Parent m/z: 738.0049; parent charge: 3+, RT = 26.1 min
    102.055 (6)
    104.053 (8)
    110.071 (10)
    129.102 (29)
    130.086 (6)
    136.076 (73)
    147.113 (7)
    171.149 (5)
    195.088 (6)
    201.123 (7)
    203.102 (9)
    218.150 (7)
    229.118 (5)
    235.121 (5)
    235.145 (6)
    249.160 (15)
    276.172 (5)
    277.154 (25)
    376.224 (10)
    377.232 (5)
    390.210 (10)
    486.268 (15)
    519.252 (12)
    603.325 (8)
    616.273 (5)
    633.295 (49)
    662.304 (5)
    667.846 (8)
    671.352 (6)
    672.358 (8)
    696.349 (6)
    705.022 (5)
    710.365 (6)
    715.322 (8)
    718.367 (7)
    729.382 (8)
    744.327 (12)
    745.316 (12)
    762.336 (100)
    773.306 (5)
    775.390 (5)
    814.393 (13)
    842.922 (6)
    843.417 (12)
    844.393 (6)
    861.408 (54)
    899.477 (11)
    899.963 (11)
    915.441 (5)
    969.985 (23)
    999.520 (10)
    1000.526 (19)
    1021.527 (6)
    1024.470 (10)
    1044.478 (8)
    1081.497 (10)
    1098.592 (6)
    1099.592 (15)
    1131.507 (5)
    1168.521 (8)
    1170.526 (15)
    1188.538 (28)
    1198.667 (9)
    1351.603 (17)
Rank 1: TTMPHFVTESGYVENENTR
Confidence in the match: firm, 99%
Precursor error: +1.2 ppm | Intensity explained: 59% | Cleavages seen: 12 of 18 | Source protein: Secreted dipeptidyl-peptidase IV family protein (Celly_0995, F0RE62) | Protein positions: 253-271 | Species: Cellulophaga lytica | Residues the ladder does not order: M3-F6, N17-R19
Fragment matches: 762.336 y6, 136.076 imm(Y), 861.408 y7, 633.295 y5, 1188.538 b11, 1351.603 b12, 1170.526 b11-H2O, 814.393 b7, 519.252 y4, 745.316 y6-NH3, 744.327 y6-H2O, 110.071 imm(H), 1024.470 y8, 390.210 y3, 1081.497 y9, 203.102 b2, 104.053 imm(M), 1044.478 b9, 1168.521 y10, 715.322 b6, 201.123 internal-VT, 102.055 imm(E), 616.273 y5-NH3, 229.118 internal-VE, 1131.507 b10, 915.441 b8, 235.121 internal-PH
Probable second peptide in the scan: LYVVTNLNAPNQK (2+, m/z 737.41): 147.113 y1, 277.154 b2, 376.224 b3, 486.268 y4, 671.352 y6, 999.520 y9, 1098.592 y10

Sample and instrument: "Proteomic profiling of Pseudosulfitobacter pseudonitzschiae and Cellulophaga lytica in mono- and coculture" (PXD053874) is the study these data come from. The study covers Cellulophaga lytica and Pseudosulfitobacter pseudonitzschiae. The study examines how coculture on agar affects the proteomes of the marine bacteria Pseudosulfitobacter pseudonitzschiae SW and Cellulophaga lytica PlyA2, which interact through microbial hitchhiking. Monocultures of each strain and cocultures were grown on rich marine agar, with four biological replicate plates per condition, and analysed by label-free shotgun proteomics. Sample conditions: material: cells from agar colonies; medium: RMAR agar (1.2% agar). Digestion: trypsin. Acquisition details: instrument Orbitrap Exploris 480, fragmentation HCD.